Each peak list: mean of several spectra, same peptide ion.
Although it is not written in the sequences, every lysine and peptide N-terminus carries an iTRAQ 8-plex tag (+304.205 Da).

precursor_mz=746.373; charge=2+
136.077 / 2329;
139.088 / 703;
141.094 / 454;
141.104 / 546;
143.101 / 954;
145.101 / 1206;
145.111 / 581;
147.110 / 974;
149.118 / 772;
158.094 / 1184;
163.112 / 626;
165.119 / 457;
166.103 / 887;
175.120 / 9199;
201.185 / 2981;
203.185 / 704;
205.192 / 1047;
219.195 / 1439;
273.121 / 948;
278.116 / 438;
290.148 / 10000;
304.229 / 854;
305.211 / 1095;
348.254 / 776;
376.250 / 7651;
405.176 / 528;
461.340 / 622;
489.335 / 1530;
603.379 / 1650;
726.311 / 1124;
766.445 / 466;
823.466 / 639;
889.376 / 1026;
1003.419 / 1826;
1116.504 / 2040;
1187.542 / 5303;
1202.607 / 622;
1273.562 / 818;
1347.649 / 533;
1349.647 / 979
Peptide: AINYGYTDDR (prob. 99%)
Mods: only the fixed ones | Formula: C58[13C]7H98N17[15N]O22 | Intensity explained: 67% | Cleavages seen: 8 of 9 | Stretches of unproven order: Y6-T7
Peaks accounted for:
136.077 / 2329 [imm(Y)];
139.088 / 703 [none];
141.094 / 454 [none];
141.104 / 546 [none];
143.101 / 954 [none];
145.101 / 1206 [none];
145.111 / 581 [none];
147.110 / 974 [none];
149.118 / 772 [none];
158.094 / 1184 [y(1)-NH3];
163.112 / 626 [none];
165.119 / 457 [none];
166.103 / 887 [none];
175.120 / 9199 [y(1)];
201.185 / 2981 [none];
203.185 / 704 [none];
205.192 / 1047 [none];
219.195 / 1439 [none];
273.121 / 948 [y(2)-NH3];
278.116 / 438 [internal NY];
290.148 / 10000 [y(2)];
304.229 / 854 [none];
305.211 / 1095 [tag ion];
348.254 / 776 [a(1)];
376.250 / 7651 [b(1)];
405.176 / 528 [y(3)];
461.340 / 622 [a(2)];
489.335 / 1530 [b(2)];
603.379 / 1650 [b(3)];
726.311 / 1124 [y(6)];
766.445 / 466 [b(4)];
823.466 / 639 [b(5)];
889.376 / 1026 [y(7)];
1003.419 / 1826 [y(8)];
1116.504 / 2040 [y(9)];
1187.542 / 5303 [none];
1202.607 / 622 [b(8)];
1273.562 / 818 [none];
1347.649 / 533 [none];
1349.647 / 979 [none]

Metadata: In terms of species, the sample is from Escherichia coli. Fragmentation = HCD.